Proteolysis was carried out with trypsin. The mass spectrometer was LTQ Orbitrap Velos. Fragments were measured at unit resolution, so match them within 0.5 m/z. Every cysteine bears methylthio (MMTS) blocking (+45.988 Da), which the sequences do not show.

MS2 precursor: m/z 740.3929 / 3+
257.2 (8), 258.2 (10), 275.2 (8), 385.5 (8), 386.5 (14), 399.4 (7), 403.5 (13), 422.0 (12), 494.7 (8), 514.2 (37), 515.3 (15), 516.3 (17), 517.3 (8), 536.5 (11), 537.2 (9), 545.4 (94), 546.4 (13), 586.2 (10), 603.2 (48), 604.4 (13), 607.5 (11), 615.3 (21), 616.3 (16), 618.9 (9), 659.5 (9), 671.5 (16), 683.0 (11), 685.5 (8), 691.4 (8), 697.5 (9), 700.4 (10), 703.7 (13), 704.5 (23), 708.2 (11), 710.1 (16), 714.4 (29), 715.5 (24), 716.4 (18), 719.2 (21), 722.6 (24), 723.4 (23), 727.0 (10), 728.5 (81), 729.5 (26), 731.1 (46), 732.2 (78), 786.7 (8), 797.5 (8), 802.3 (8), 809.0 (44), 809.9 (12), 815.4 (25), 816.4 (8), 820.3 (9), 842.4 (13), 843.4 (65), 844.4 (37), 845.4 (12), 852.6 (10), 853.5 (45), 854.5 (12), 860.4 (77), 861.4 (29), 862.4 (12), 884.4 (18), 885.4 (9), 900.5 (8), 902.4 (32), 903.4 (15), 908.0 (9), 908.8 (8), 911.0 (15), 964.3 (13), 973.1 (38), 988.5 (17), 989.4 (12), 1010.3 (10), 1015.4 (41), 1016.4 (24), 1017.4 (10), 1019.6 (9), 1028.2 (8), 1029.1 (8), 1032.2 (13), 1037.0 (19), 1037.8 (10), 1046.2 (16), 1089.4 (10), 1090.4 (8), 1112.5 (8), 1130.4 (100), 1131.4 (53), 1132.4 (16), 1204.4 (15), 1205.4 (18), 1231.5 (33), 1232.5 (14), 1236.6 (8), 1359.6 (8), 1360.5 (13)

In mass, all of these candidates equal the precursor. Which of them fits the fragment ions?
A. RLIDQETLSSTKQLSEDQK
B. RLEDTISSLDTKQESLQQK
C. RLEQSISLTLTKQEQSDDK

Answer: B
The b and y ions that match come to 7 for A, 33 for B and 9 for C.

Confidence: 90%
Peak identities: 275.2 y(2) +QK | 516.3 y(4) +LQ | 603.2 y(5) +S | 732.2 y(6) +E | 860.4 y(7) +Q | 988.5 y(8) +K | 494.7 y(8)^2 | 1089.4 y(9) +T | 545.4 y(9)^2 | 1204.4 y(10) +D | 659.5 y(11)^2 +L | 853.5 y(15)^2 | 911.0 y(16)^2 +D | 1032.2 y(18)^2 +LE | 514.2 b(4) | 615.3 b(5) +T | 728.5 b(6) +I | 815.4 b(7) +S | 902.4 b(8) +S | 1015.4 b(9) +L | 1130.4 b(10) +D | 1231.5 b(11) +T | 1359.6 b(12) +K | 809.0 b(14)^2 +QE | 852.6 b(15)^2 +S | 973.1 b(17)^2 +LQ | 1037.0 b(18)^2 +Q | 586.2 y(5)-NH3 | 842.4 y(7)-H2O | 797.5 b(7)-H2O | 884.4 b(8)-H2O | 1112.5 b(10)-H2O | 843.4 b(15)-H2O^2 or y(7)-NH3 | 515.3 b(4)+i | 604.4 y(5)+i | 729.5 b(6)+i | 816.4 b(7)+i | 861.4 y(7)+i | 885.4 b(8)-H2O+i | 903.4 b(8)+i | 989.4 y(8)+i | 1016.4 b(9)+i | 1090.4 y(9)+i | 1131.4 b(10)+i | 1232.5 b(11)+i